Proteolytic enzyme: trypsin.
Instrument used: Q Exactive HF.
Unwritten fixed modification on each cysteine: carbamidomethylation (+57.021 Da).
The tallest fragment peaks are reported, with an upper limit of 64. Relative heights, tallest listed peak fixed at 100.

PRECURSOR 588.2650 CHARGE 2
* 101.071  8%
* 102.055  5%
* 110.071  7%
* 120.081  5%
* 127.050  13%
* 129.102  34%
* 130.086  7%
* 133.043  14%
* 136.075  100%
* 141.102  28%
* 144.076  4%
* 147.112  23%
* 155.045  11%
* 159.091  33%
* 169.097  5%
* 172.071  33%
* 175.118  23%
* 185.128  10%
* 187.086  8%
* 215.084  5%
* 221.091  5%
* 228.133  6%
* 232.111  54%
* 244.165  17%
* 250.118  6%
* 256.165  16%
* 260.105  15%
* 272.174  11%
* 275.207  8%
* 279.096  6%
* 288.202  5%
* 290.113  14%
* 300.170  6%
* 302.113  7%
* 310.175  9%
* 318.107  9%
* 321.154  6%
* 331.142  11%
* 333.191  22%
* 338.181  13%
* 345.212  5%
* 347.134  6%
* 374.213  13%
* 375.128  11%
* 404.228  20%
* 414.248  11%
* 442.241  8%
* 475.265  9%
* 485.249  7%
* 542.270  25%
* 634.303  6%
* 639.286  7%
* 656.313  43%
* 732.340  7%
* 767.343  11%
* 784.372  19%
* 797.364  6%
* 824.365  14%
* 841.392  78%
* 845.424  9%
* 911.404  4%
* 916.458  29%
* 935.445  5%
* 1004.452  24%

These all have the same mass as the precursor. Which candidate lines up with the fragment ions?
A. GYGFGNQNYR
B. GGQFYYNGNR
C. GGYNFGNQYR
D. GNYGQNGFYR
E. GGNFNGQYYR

Chosen: D (GNYGQNGFYR). Matching b and y ions: 3 for A, 1 for B, 3 for C, 9 for D and 2 for E.

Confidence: almost certain, 99%
Annotated peaks:
ion	m/z
y1	175.118
y2	338.181
y3	485.249
y4	542.270
y5	656.313
y6	784.372
y7	841.392
y8	1004.452
b2	172.071
y2-NH3	321.154
y5-NH3	639.286
y6-NH3	767.343
y7-NH3	824.365
b2-NH3	155.045
b3-NH3	318.107
b4-NH3	375.128
a2	144.076
YG internal	221.091
Q immonium	101.071
F immonium	120.081
Y immonium	136.075